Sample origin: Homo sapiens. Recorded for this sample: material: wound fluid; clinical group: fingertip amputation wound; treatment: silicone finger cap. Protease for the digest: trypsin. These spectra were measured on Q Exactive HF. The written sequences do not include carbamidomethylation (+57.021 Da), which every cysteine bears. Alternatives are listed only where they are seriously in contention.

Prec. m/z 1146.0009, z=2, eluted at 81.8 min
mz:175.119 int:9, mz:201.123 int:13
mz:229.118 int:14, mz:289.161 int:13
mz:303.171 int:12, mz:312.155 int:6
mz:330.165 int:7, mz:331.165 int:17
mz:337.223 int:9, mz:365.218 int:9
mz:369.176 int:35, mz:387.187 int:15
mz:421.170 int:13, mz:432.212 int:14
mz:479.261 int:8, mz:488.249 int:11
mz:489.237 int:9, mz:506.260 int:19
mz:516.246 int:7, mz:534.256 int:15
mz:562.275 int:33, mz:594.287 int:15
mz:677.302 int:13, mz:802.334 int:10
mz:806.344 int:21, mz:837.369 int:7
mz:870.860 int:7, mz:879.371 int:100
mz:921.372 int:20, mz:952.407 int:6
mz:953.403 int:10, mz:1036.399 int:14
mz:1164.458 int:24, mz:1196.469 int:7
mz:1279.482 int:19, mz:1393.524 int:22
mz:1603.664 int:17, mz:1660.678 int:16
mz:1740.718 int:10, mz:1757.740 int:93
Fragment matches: 879.371 -> y15²⁺, 1757.740 -> y15, 369.176 -> b4-H2O, 562.275 -> y4, 1164.458 -> y9, 1393.524 -> y11, 806.344 -> y6, 921.372 -> y7, 506.260 -> a5, 1279.482 -> y10, 1603.664 -> y13, 1660.678 -> y14, 534.256 -> b5, 387.187 -> b4, 594.287 -> internal PGPLND, 229.118 -> b2, 1036.399 -> y8, 201.123 -> a2, 677.302 -> y5, 289.161 -> y2, 802.334 -> y13²⁺, 1740.718 -> y15-NH3, 365.218 -> internal PGPL, 175.119 -> y1, 479.261 -> internal PGPLN, 516.246 -> b5-H2O, 870.860 -> y15-NH3²⁺, 330.165 -> b3, 312.155 -> b3-H2O
Leading candidate: DLTGFPGPLNDQDN[+0.9840]EDCINR
Estimated confidence: near certain, 99%
Modifications: deamidation on N14 | Elemental formula: C94H143N27O38S | Error: +2.8 ppm | Share of listed intensity explained: 84% | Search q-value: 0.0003 | Protein's organism: Homo sapiens | Neutral mass: 2289.987 Da | Residues the ladder does not order: D1-L2, P8-L9, C17-I18